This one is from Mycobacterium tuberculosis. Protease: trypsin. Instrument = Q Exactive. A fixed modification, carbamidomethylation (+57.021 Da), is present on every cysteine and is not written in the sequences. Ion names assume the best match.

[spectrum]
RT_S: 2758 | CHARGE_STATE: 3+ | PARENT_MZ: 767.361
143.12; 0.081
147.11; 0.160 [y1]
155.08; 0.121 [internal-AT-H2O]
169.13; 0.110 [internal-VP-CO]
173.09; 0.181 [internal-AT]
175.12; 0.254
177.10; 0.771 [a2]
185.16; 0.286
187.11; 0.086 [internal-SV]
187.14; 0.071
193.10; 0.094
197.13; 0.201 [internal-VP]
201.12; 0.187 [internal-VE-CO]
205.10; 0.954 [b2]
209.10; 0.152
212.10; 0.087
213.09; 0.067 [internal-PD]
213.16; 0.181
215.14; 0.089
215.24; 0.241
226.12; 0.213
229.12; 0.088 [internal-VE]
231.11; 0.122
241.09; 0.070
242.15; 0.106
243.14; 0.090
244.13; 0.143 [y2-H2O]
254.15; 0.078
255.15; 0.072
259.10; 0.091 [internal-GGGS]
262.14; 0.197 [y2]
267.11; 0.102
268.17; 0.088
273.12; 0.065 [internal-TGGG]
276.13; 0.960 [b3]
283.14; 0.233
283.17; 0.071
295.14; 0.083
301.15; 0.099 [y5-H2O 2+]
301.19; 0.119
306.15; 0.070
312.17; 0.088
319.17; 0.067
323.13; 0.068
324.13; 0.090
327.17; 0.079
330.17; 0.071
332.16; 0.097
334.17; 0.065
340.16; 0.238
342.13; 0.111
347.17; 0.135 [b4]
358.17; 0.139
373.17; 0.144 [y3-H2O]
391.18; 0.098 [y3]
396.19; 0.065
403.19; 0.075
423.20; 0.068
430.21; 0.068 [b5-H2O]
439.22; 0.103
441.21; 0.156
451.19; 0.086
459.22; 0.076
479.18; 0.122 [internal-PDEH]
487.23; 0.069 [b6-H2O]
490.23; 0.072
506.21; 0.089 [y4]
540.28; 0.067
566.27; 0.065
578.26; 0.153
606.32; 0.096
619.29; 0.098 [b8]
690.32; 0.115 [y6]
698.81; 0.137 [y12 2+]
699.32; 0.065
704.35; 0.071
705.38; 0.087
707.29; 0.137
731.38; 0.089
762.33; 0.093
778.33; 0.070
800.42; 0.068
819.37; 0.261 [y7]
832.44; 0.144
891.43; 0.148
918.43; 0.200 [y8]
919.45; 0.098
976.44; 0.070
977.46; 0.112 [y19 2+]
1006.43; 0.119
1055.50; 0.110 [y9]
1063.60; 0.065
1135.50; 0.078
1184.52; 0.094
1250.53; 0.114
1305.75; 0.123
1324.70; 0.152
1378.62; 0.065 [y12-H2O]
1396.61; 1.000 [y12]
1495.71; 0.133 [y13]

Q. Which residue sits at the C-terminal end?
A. Lysine, symbol K.

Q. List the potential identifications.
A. GFAATGGGSVVPDEHVEALDEDK
ID confidence: 99%

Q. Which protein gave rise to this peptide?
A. ATP synthase subunit alpha (atpA, P9WPU7), residues 510 to 532.

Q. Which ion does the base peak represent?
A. You are looking at y12 at m/z 1396.61, which corresponds to the last 12 residues (PDEHVEALDEDK), charge 1+.

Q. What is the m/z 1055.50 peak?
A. Peak m/z 1055.50 -> y9: the last 9 residues (HVEALDEDK), charge 1+.

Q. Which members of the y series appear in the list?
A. y1, y2, y3, y4, y6, y7, y8, y9, y12, y13 and y19.